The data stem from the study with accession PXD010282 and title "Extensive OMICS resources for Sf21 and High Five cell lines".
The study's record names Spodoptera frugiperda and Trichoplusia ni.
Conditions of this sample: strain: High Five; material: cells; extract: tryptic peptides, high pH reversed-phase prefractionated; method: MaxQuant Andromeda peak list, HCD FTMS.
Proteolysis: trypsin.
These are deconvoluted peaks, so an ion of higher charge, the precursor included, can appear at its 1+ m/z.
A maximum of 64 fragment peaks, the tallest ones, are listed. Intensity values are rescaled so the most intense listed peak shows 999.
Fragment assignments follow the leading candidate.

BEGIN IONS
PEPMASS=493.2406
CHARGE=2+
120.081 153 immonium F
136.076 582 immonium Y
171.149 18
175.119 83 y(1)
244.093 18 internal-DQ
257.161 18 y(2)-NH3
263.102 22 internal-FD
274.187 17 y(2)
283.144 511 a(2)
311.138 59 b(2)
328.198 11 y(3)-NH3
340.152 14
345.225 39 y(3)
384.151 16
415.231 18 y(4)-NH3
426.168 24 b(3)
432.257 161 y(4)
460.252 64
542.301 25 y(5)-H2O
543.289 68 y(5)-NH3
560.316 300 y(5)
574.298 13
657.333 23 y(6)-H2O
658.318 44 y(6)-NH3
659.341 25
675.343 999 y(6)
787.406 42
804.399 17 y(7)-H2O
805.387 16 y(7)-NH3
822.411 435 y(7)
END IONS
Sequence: YFDQSAVR (0.99)
Calculated monoisotopic mass: 984.4665 Da
Matched intensity: 95%
Cleavages seen: 7 of 7
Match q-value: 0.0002
Order not fixed by the main ion series: none